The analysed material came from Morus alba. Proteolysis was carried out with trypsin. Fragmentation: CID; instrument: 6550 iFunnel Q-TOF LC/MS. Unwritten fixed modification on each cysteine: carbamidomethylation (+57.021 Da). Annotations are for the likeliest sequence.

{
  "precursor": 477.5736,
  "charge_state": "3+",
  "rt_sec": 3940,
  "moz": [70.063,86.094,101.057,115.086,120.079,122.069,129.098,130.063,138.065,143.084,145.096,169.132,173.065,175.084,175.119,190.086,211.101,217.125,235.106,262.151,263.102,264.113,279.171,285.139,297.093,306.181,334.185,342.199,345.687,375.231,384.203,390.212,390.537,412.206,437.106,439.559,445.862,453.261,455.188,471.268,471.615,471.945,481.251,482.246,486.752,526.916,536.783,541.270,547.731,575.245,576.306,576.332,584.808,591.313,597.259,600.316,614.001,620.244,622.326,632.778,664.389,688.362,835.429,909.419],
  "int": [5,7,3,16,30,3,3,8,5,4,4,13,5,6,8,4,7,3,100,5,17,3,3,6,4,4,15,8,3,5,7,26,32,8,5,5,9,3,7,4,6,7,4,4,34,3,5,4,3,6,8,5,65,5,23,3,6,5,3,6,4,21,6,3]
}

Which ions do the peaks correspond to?
immonium L/I at 86.094, immonium F at 120.079, y1 at 175.119, a2 at 235.106, y2 at 262.151, b2 at 263.102, int. PVH at 334.185, y3 at 375.231, int. VHF at 384.203, int. FPVH at 481.251, y8 2+ at 486.752, y10 2+ at 584.808, y5 at 591.313, y6 at 688.362, y7 at 835.429, b8-H2O at 909.419

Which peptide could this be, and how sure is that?
DFPVHFPSELSR (99%)

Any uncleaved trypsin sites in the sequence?
Missed cleavages: none.

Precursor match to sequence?
The mass error is 0.0 ppm, as the calculated m/z is 477.5736.

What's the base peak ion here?
m/z: 235.106 | Ion: a2 | Description: the first 2 residues (DF), charge 1+, minus CO

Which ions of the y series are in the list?
y1, y2, y3, y5, y6, y7, y8 and y10.